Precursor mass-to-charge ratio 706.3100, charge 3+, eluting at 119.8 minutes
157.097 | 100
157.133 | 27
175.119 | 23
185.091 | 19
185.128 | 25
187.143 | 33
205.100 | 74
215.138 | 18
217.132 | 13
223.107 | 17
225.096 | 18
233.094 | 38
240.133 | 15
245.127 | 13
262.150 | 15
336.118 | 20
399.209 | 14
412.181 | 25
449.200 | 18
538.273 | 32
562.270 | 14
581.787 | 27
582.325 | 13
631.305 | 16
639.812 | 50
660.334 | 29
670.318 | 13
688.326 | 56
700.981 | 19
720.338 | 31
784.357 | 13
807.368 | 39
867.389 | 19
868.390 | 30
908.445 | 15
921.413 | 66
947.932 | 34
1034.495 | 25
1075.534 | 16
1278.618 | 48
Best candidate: TMTTN[Deamidated]SSDPFLNSGTYHSR (98%)
PTMs: deamidation on N5; Bond coverage: 11 of 18; From protein: Transcriptional coactivator YAP1 (YAP1, P46937); Location: 376-394; Protein's organism: Homo sapiens; Observed mass: 2115.908 Da
Matched peaks: 205.10 a2, 921.41 y8, 688.33 y12-H2O 2+, 639.81 y11 2+, 1278.62 y11, 807.37 y7, 233.09 b2, 720.34 y6, 1034.50 y9, 175.12 y1, 225.10 internal HS, 631.31 y11-NH3 2+, 262.15 y2, 399.21 y3, 562.27 y4, 784.36 y14 2+, 245.13 y2-NH3

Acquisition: The sample was prepared from Homo sapiens. Conditions of this sample: material: glioblastoma cell line cells. Fragmentation type: HCD.